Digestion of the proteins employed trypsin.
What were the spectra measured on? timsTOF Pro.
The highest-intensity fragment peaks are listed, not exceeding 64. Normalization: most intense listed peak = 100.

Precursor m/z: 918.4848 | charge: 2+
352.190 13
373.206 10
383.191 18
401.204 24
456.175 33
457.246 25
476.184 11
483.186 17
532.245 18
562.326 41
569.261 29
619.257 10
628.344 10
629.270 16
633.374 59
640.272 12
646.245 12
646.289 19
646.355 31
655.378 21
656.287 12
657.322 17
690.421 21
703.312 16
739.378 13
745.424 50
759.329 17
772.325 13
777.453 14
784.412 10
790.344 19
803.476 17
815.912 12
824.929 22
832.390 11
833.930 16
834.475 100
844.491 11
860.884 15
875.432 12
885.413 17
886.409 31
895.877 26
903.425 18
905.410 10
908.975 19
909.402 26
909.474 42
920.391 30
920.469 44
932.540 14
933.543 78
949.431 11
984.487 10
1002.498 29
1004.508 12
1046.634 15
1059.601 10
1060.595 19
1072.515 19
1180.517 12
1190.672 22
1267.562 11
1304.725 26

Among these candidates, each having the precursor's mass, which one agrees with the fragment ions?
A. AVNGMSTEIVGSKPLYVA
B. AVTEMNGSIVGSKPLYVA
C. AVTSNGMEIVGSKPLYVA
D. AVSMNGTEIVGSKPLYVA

Candidate B, AVTEMNGSIVGSKPLYVA. Count of matched b and y ions: 10 for A, 16 for B, 11 for C and 10 for D.

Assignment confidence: confident
Fragment assignments: y3 = 352.190 | y5 = 562.326 | y6 = 690.421 | y7 = 777.453 | y8 = 834.475 | y9 = 933.543 | y10 = 1046.634 | y12 = 1190.672 | y13 = 1304.725 | b4 = 401.204 | b5 = 532.245 | b6 = 646.289 | b7 = 703.312 | b8 = 790.344 | b9 = 903.425 | b10 = 1002.498 | b4-18 = 383.191 | b8-18 = 772.325 | b9-18 = 885.413 | b9-17 = 886.409 | b10-18 = 984.487 | b16-17^2+ = 815.912 | a9 = 875.432 | prec-18^2+ = 909.474 | TEMN internal = 476.184